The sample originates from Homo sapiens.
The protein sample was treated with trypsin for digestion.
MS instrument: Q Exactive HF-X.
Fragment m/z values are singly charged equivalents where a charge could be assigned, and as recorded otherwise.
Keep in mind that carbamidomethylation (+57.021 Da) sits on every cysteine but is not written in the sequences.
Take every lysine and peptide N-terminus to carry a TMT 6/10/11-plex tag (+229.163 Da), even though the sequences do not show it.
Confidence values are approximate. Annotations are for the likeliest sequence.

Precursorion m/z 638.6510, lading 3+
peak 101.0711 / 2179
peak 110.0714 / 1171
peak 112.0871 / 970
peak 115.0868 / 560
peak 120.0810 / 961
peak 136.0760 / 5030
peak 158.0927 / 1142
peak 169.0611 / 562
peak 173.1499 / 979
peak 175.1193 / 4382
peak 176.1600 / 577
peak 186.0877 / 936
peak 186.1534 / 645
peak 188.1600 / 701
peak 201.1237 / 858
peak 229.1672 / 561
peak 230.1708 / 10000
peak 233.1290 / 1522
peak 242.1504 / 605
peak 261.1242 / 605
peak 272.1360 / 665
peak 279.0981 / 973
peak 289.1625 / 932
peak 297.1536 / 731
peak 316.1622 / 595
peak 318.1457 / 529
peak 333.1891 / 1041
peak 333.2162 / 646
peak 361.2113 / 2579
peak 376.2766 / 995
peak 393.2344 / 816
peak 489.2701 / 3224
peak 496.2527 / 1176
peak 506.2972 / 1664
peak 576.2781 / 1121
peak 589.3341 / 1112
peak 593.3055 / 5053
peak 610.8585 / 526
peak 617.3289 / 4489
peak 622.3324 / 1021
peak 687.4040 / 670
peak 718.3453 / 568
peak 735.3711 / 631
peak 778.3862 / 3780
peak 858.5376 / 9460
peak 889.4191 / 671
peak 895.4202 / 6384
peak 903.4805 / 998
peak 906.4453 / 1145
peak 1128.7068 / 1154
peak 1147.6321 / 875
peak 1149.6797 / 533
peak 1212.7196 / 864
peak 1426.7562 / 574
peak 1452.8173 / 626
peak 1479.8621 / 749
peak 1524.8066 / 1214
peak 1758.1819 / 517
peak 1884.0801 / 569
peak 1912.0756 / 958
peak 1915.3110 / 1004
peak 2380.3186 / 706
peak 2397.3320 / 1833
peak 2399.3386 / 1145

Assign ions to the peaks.
| m/z | ion |
|---|---|
| 175.1193 | y1 +R |
| 333.1891 | y3 +GT |
| 496.2527 | y4 +Y |
| 593.3055 | y5 +P |
| 297.1536 | y5^2+ |
| 778.3862 | y7 +GQ |
| 906.4453 | y8 +Q |
| 361.2113 | b1 +M |
| 489.2701 | b2 +Q |
| 617.3289 | b3 +Q |
| 895.4202 | b5 +YD |
| 158.0927 | y1-NH3 |
| 316.1622 | y3-NH3 |
| 576.2781 | y5-NH3 |
| 889.4191 | y8-NH3 |
| 333.2162 | a1 |
| 589.3341 | a3 |
| 186.0877 | int(QG) |
| 233.1290 | int(PY-CO) |
| 242.1504 | int(LQ) |
| 261.1242 | int(PY) |
| 279.0981 | int(YD) |
| 318.1457 | int(PYG) |
| 101.0711 | immonium Q |
| 112.0871 | immonium R-NH3 |
| 136.0760 | immonium Y |
| 230.1708 | cleaved tag |

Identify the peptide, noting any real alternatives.
MQQYDLQGQPYGTR
Confidence: 99%
Close rivals: none

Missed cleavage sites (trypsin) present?
Missed sites: 0.

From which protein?
BOS complex subunit NCLN (NCLN, Q969V3), residues 51 to 64.

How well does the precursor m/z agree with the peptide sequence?
+0.4 ppm, based on a calculated m/z of 638.6508.